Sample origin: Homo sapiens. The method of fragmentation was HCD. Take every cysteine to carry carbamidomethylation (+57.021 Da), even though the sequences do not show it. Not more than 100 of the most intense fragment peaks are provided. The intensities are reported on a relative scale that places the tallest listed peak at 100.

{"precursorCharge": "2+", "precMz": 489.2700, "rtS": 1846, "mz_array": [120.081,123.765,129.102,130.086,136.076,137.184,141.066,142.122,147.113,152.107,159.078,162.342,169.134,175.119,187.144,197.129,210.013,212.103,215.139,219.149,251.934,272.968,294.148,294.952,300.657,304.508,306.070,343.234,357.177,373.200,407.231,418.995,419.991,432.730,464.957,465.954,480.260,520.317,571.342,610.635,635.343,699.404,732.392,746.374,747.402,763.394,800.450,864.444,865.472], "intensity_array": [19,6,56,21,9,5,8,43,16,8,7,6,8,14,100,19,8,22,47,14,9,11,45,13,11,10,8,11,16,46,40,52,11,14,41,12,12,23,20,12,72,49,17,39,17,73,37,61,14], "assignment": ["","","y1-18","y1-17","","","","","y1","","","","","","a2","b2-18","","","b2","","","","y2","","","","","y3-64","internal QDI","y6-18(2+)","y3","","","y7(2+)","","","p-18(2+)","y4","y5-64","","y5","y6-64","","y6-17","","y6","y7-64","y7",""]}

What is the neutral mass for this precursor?
976.525 Da = 2 × (m/z − 1.00728).

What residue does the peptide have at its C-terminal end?
K, lysine.

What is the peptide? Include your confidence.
{"LTQDIIM(ox)K": 0.99}

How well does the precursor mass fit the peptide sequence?
From the calculated m/z, 489.2704, an error of -0.9 ppm follows.

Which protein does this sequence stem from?
Programmed cell death protein 10 (PDCD10, Q9BUL8), residues 58 to 65.